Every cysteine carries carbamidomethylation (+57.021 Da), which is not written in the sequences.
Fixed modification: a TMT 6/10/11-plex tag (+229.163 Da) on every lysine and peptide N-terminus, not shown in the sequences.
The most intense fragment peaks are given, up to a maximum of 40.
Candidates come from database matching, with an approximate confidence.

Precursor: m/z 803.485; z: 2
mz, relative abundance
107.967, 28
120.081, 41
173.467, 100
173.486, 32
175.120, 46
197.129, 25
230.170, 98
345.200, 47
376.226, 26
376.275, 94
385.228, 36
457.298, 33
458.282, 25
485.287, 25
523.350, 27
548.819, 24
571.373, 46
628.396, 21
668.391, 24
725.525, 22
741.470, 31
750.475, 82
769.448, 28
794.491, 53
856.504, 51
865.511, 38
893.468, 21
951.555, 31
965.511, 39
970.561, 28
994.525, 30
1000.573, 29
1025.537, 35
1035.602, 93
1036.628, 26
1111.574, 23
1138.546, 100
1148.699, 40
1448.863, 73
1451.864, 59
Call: DLLGLDNLFK (confidence 0.99)
PTMs: only the fixed ones
Chemical formula: C69[13C]8H126N14[15N]2O20
Calculated monoisotopic mass: 1604.9543 Da
Share of listed intensity explained: 47%
Bond coverage: 9 of 9
From protein: Uncharacterized protein (CHLRE_10g443350v5, A0A2K3DAN2)
Location: 453-462
Organism: Chlamydomonas reinhardtii
Stretches of unproven order: none
Explained peaks: 120.081 is immonium F | 230.170 is tag ion | 345.200 is b1 | 376.275 is y1 | 458.282 is b2 | 523.350 is y2 | 571.373 is b3 | 628.396 is b4 | 741.470 is b5 | 750.475 is y4 | 794.491 is precursor-H2O++ | 856.504 is b6 | 865.511 is y5 | 970.561 is b7 | 1035.602 is y7 | 1148.699 is y8

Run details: The sample was prepared from Chlamydomonas reinhardtii. The sample: material: extracellular vesicles from culture medium. Digest: trypsin. Spectra were recorded on Orbitrap Fusion using HCD fragmentation.